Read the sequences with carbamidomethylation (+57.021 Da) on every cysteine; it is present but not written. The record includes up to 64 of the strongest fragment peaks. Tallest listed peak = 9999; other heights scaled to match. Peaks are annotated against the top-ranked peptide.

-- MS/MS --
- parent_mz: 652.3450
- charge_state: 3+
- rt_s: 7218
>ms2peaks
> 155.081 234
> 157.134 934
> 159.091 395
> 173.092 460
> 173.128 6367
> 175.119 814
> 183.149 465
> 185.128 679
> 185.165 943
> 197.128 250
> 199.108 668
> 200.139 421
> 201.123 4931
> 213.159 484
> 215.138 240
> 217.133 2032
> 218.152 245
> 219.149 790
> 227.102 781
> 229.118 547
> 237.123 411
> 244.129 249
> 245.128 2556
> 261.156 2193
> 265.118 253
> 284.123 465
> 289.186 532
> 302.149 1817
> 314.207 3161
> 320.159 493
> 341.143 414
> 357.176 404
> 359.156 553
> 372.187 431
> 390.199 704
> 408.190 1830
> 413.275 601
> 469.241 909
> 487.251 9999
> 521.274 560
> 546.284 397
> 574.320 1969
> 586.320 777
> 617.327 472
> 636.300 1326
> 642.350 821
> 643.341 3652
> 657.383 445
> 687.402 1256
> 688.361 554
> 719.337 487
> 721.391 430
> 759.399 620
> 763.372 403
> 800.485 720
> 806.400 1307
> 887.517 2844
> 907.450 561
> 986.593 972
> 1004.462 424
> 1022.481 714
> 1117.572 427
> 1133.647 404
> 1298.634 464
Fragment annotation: a2 173.128; int VI-CO 185.165; int VP 197.128; int PE-CO 199.108; b2 201.123; int VI 213.159; int PF-CO 217.133; int PE 227.102; int LD 229.118; int TY-CO 237.123; y5^2+ 244.129; int PF 245.128; y3 261.156; int TY 265.118; int PEG 284.123; b3 314.207; int YGV 320.159; int PEGG 341.143; y4-H2O 372.187; y4 390.199; int PFY 408.190; b4 413.275; y5-H2O 469.241; y5 487.251; int PFYL 521.274; y6 586.320; int PFYLD 636.300; y7 643.341; y8 806.400; y9 907.450; y10-H2O 1004.462; y10 1022.481; y12 1298.634
Best hit: TVIVPFYLDTYGVPEGGK
Reliability: confident, 99%
Mods: none; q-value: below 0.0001; From protein: Uncharacterized protein (SPO1221, Q5LU37); Organism: Ruegeria pomeroyi

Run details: Organisms in this study: Alteromonas macleodii and Ruegeria pomeroyi DSS-3. The sample: strain: DSS-3; material: cells; medium: acetate. The enzyme used for digestion was trypsin. The measurements were made on Orbitrap Fusion.